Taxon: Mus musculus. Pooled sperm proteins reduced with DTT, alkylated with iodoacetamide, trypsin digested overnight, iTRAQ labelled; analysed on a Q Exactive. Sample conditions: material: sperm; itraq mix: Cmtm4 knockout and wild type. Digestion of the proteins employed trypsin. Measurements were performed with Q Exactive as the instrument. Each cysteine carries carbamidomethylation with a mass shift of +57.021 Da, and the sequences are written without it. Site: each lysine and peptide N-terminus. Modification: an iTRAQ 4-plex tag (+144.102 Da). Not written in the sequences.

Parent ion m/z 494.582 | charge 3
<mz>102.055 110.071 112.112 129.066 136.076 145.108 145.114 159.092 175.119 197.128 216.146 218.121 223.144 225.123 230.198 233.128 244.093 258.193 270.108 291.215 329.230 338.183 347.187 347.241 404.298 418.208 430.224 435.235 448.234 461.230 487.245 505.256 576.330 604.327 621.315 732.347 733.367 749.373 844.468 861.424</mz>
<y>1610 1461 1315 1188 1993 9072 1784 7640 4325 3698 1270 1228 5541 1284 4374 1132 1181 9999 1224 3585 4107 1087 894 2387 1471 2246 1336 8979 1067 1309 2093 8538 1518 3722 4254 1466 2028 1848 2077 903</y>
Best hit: AMTGVEQWPYR (almost certain)
Modified residues: only the fixed ones; Elemental formula: C64[13C]3H100N17[15N]O18S; Matched intensity: 58%; Bond coverage: 10 of 10; Species: Mus musculus; Observed mass: 1480.724 Da; Residues whose order the peaks leave open: none
Annotation:
145.108,tag ion
435.235,y3
505.256,b4
159.092,imm W
175.119,y1
621.315,y4
604.327,b5
418.208,y3-NH3
487.245,b4-H2O
733.367,b6
136.076,imm Y
749.373,y5
102.055,imm E
576.330,a5
732.347,y5-NH3
430.224,b3-H2O
216.146,b1
218.121,y3^2+
338.183,y2
448.234,b3
861.424,b7
347.187,b2